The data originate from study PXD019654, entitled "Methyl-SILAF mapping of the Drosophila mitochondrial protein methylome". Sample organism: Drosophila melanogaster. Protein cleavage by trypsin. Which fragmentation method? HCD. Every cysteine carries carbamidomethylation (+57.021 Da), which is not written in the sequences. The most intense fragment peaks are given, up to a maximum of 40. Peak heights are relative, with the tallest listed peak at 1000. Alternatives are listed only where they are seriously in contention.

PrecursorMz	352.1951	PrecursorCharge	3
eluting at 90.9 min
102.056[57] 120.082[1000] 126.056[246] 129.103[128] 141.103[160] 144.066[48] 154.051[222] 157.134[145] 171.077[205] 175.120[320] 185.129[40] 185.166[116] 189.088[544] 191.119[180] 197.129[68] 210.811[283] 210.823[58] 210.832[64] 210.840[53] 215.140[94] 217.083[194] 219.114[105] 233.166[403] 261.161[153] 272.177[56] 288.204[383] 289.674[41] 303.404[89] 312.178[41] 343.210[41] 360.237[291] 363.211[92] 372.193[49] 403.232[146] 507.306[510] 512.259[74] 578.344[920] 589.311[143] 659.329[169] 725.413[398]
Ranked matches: {"SELFAFGKR": "confident"}
Formula: C49H75N13O13; Calculated mass: 1053.5607 Da; Explained intensity: 63%; Backbone bonds with an ion: 6 of 8; From protein: Large ribosomal subunit protein mL44 (mRpL44, Q7K141)
Identified fragments:
102.056[57] [immonium E] 120.082[1000] [immonium F] 126.056[246] [?] 129.103[128] [?] 141.103[160] [?] 144.066[48] [?] 154.051[222] [?] 157.134[145] [?] 171.077[205] [?] 175.120[320] [y1] 185.129[40] [?] 185.166[116] [?] 189.088[544] [a2] 191.119[180] [internal FA-CO] 197.129[68] [?] 210.811[283] [?] 210.823[58] [?] 210.832[64] [?] 210.840[53] [?] 215.140[94] [?] 217.083[194] [b2] 219.114[105] [internal FA] 233.166[403] [internal LF-CO] 261.161[153] [internal LF] 272.177[56] [?] 288.204[383] [?] 289.674[41] [y5(2+)] 303.404[89] [?] 312.178[41] [?] 343.210[41] [y3-NH3] 360.237[291] [y3] 363.211[92] [y6(2+)] 372.193[49] [?] 403.232[146] [?] 507.306[510] [y4] 512.259[74] [?] 578.344[920] [y5] 589.311[143] [?] 659.329[169] [?] 725.413[398] [y6]